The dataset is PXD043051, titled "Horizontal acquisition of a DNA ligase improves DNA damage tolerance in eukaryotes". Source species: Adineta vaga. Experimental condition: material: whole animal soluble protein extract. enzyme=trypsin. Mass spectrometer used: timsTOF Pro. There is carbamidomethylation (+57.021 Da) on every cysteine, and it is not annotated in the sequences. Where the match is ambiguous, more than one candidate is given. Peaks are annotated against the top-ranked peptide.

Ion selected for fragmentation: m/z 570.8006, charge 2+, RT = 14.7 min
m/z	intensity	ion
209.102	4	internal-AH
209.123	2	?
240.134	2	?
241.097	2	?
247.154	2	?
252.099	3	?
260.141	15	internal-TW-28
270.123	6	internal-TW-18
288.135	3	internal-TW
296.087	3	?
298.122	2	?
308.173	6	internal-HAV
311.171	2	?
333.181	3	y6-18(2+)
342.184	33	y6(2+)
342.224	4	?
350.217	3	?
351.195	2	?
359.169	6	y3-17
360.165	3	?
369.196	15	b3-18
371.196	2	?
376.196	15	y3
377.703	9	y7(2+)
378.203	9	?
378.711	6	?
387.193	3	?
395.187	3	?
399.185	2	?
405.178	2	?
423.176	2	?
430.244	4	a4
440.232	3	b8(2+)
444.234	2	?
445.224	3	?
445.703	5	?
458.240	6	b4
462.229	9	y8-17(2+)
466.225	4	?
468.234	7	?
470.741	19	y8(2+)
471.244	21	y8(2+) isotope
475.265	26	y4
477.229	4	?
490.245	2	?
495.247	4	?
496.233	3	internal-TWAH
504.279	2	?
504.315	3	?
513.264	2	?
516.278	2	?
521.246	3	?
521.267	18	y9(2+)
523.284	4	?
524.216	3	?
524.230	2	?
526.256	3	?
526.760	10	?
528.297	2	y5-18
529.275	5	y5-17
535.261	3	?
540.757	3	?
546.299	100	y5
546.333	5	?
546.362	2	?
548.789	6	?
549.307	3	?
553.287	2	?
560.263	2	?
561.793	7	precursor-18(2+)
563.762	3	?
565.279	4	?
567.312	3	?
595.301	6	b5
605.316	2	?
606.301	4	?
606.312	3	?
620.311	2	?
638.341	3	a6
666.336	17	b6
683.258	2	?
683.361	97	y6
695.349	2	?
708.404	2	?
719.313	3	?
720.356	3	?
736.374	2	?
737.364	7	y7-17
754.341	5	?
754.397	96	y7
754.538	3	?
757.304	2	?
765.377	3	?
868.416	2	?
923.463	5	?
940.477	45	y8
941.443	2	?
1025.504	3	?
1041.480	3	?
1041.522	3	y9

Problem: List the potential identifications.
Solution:
1) VTWAHAVNSR (0.99)